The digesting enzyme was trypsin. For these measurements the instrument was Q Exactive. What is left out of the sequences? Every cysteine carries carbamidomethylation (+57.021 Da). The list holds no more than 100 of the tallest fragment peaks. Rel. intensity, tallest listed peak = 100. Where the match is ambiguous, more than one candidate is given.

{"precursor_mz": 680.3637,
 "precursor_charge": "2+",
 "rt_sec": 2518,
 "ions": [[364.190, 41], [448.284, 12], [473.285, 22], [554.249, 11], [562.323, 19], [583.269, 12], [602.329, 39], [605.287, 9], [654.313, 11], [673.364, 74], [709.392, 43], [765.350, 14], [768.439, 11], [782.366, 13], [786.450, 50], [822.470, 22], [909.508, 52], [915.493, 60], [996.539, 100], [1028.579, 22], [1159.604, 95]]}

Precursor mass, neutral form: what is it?
That works out to 1358.713 Da: (m/z − 1.00728) × 2.

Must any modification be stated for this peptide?
No, none.

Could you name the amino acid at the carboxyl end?
Lysine (K).

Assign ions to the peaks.
y4 448.284
y5 562.323
y6 709.392
y7 822.470
y8 909.508
y9 996.539
y10 1159.604
b3 364.190

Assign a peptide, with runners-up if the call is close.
{"SLYSSLFNSITK": 0.99}

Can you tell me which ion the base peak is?
Peak m/z 996.539 -> y9: the last 9 residues (SSLFNSITK), charge 1+.

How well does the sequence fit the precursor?
Taking 680.3614 as the calculated m/z, the error equals +3.4 ppm.

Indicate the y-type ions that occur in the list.
y4, y5, y6, y7, y8, y9 and y10.

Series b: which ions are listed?
b3.